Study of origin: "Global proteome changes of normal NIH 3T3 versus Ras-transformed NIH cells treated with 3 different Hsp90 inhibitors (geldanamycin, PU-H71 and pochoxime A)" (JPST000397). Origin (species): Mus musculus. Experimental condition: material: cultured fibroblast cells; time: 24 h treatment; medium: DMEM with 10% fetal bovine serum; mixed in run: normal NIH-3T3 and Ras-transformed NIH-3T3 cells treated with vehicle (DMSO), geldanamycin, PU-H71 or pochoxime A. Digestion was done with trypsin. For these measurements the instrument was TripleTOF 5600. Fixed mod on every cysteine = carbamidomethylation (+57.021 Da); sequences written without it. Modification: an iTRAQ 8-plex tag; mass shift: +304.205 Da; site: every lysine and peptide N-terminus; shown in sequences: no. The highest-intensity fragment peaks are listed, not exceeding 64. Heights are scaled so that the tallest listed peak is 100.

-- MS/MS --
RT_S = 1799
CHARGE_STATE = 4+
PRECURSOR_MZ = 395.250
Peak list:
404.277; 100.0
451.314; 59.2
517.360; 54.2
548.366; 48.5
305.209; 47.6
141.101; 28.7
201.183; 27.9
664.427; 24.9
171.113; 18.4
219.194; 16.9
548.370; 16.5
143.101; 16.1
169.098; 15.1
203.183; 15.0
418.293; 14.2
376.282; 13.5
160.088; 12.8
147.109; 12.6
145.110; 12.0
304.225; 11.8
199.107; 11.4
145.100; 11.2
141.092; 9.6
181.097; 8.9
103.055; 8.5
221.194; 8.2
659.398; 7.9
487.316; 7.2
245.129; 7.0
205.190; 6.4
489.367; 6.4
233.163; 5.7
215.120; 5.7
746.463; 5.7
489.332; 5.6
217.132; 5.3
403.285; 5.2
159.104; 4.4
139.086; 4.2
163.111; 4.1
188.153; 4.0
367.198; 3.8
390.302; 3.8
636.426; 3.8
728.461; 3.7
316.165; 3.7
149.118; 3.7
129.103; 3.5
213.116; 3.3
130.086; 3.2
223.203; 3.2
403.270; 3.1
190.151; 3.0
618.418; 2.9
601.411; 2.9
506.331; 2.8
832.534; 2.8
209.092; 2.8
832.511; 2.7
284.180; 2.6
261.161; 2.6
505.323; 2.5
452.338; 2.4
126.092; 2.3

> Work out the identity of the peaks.
305.209 [cleaved tag] | 316.165 [internal FPA] | 376.282 [a1] | 404.277 [b1] | 451.314 [y1] | 489.367 [a2] | 517.360 [b2] | 548.370 [y2] | 636.426 [a3] | 664.427 [b3] | 728.461 [y4-H2O] | 746.463 [y4] | 832.511 [b5]

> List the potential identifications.
VIFPAPTPK
Match confidence: high

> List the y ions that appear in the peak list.
y1, y2 and y4.

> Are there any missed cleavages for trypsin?
None.